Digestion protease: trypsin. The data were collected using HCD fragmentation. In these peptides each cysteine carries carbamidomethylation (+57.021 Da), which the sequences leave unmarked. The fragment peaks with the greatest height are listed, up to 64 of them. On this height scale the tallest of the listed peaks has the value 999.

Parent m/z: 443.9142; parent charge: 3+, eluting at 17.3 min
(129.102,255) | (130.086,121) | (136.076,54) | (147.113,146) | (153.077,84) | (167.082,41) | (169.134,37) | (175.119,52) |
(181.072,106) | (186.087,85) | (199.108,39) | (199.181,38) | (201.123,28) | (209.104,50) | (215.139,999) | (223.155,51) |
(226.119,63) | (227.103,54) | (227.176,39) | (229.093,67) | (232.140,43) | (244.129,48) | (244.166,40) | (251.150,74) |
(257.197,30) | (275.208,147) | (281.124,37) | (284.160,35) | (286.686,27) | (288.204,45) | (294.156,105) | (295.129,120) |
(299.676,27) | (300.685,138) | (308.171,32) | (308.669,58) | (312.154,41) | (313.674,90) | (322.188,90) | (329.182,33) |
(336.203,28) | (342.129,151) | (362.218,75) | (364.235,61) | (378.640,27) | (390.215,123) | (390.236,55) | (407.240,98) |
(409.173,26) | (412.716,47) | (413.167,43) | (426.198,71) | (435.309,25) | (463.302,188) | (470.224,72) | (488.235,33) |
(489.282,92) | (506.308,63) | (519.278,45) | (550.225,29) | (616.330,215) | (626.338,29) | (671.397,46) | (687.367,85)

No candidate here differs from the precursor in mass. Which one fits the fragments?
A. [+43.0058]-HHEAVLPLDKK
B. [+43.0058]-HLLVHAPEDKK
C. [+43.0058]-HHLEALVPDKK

B; [+43.0058]-HLLVHAPEDKK. Matches (b and y ions) = 5 for A, 13 for B and 4 for C.

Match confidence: firm, 99%
Ions assigned: {"y1-18": 129.102, "y1-17": 130.086, "y1": 147.113, "a1": 153.077, "b1": 181.072, "y2-18": 257.197, "y2": 275.208, "b2": 294.156, "int VHA": 308.171, "y5(2+)": 308.669, "b5(2+)": 322.188, "int PED": 342.129, "y3": 390.236, "b3": 407.240, "y7(2+)": 412.716, "int APED": 413.167, "int LLVH": 463.302, "int PEDK": 470.224, "b4": 506.308, "y4": 519.278, "y5": 616.330, "y6": 687.367}